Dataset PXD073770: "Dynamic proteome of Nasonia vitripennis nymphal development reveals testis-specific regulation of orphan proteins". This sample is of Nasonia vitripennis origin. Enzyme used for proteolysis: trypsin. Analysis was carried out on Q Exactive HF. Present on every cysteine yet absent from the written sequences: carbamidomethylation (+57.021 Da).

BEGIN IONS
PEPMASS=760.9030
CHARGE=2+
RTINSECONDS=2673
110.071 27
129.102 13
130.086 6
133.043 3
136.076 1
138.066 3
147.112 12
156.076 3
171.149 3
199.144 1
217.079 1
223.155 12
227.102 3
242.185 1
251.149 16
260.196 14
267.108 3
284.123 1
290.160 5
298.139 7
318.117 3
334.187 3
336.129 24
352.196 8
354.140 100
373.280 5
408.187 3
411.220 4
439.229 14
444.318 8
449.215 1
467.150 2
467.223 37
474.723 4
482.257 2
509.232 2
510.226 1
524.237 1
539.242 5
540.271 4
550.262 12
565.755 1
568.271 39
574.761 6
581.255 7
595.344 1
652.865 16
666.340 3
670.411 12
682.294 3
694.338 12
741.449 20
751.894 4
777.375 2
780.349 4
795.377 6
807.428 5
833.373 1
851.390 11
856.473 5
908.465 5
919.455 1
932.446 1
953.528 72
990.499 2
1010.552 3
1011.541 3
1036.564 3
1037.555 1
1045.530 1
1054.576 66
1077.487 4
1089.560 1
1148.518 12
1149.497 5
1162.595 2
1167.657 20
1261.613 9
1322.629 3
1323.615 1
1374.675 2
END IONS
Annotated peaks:
147.112	y1+ +K
260.196	y2+ +I
373.280	y3+ +I
444.318	y4+ +A
670.411	y6+ +PE
741.449	y7+ +A
856.473	y8+ +D
953.528	y9+ +P
1054.576	y10+ +T
1167.657	y11+ +I
652.865	y12++ +H
217.079	b2+ +SE
354.140	b3+ +H
467.223	b4+ +I
568.271	b5+ +T
780.349	b7+ +PD
851.390	b8+ +A
474.723	b9++ +P
1077.487	b10+ +E
539.242	b10++
1148.518	b11+ +A
574.761	b11++
1261.613	b12+ +I
1374.675	b13+ +I
129.102	y1-H2O+
130.086	y1-NH3+
242.185	y2-H2O+
1036.564	y10-H2O+
1037.555	y10-NH3+
336.129	b3-H2O+
449.215	b4-H2O+
550.262	b5-H2O+
833.373	b8-H2O+
565.755	b11-H2O++
439.229	a4+
751.894	precursor-H2O++
223.155	int. HI-CO
227.102	int. PE
251.149	int. HI
267.108	int. EH
284.123	int. PDA
298.139	int. APE
334.187	int. HIT-H2O
352.196	int. HIT
411.220	int. PEAI
581.255	int. PDAPEA
110.071	immonium H
Sequences that fit:
#1 SEHITPDAPEAIIK	99%
Chemical formula: C67H109N17O23
Precursor mass error: +2.1 ppm
Matched intensity: 87%
Backbone bonds with an ion: 12 of 13
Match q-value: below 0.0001